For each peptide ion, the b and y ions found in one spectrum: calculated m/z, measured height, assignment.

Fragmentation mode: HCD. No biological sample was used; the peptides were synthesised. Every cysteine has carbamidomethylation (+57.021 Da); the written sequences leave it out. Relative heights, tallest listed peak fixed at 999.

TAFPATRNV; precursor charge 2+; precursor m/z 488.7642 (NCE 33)
118.086 / 6 = y1
173.092 / 331 = b2
232.129 / 7 = y2
280.661 / 1 = y5^2
320.160 / 15 = b3
329.188 / 548 = y6^2
388.230 / 15 = y3
402.722 / 59 = y7^2
417.213 / 3 = b4
489.278 / 114 = y4
560.315 / 252 = y5
657.368 / 999 = y6
745.399 / 2 = b7
804.436 / 118 = y7
875.473 / 10 = y8

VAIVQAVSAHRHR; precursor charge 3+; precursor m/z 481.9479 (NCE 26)
171.113 / 245 = b2
175.119 / 41 = y1
284.197 / 143 = b3
303.173 / 2 = y4^2
312.178 / 9 = y2
338.691 / 7 = y5^2
382.207 / 26 = y6^2
383.265 / 26 = b4
431.741 / 57 = y7^2
467.260 / 222 = y8^2
511.324 / 7 = b5
531.289 / 750 = y9^2
566.833 / 2 = b11^2
580.823 / 999 = y10^2
582.361 / 4 = b6
635.362 / 3 = b12^2
637.365 / 970 = y11^2
672.884 / 500 = y12^2

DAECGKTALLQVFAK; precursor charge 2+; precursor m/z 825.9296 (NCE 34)
147.113 / 921 = y1
187.071 / 562 = b2
218.150 / 772 = y2
316.114 / 606 = b3
365.218 / 999 = y3
464.287 / 432 = y4
473.719 / 101 = b9^2
476.145 / 140 = b4
530.261 / 210 = b10^2
533.166 / 91 = b5
592.345 / 234 = y5
594.290 / 246 = b11^2
643.824 / 71 = b12^2
661.261 / 70 = b6
668.376 / 319 = y12^2
705.429 / 248 = y6
732.898 / 126 = y13^2
762.309 / 167 = b7
768.416 / 143 = y14^2
818.513 / 178 = y7
833.346 / 215 = b8
889.551 / 230 = y8
946.430 / 412 = b9
990.598 / 481 = y9
1059.514 / 207 = b10
1118.693 / 110 = y10
1175.715 / 239 = y11
1187.573 / 153 = b11
1335.745 / 53 = y12

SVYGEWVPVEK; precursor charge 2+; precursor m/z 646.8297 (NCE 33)
147.113 / 151 = y1
187.108 / 161 = b2
276.155 / 157 = y2
375.224 / 35 = y3
472.277 / 999 = y4
571.345 / 156 = y5
757.424 / 138 = y6
886.467 / 51 = y7
943.488 / 198 = y8
1106.552 / 102 = y9

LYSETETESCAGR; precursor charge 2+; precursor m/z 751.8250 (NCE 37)
175.119 / 146 = y1
232.140 / 105 = y2
277.155 / 368 = b2
303.178 / 130 = y3
364.187 / 106 = b3
463.208 / 138 = y4
493.229 / 14 = b4
550.240 / 614 = y5
679.283 / 336 = y6
780.331 / 805 = y7
909.373 / 468 = y8
1010.421 / 745 = y9
1139.463 / 245 = y10
1226.495 / 999 = y11
1389.559 / 88 = y12